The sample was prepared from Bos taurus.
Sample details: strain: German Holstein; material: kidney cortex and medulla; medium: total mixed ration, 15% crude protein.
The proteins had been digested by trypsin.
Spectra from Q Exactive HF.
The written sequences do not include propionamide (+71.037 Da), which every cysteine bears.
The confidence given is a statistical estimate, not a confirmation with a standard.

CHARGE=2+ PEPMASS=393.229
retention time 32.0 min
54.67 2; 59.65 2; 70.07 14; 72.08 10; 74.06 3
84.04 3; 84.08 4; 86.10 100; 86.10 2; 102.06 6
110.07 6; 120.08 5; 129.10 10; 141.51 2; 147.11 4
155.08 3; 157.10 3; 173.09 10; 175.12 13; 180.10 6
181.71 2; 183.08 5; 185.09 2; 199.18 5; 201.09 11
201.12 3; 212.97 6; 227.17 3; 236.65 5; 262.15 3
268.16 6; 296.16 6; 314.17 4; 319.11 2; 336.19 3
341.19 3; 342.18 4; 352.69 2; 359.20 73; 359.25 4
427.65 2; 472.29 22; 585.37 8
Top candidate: EAILPSR [almost certain, 99%]
Formula: C34H60N10O11
Calculated monoisotopic mass: 784.4443 Da
Matched intensity: 78%
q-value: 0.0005
Organism: Bos taurus
Measured neutral mass: 784.443 Da
Residues whose order the peaks leave open: E1-A2
Fragment assignments:
y1	175.12
y2	262.15
y3	359.20
y4	472.29
y4^2+	236.65
y5	585.37
b2	201.09
b3	314.17
y3-H2O	341.19
y3-NH3	342.18
b2-H2O	183.08
b3-H2O	296.16
a1	102.06
a2	173.09
int PS-CO	157.10
int PS	185.09
int IL-CO	199.18
int IL	227.17
imm. P	70.07
imm. E-H2O	84.04
imm. L/I	86.10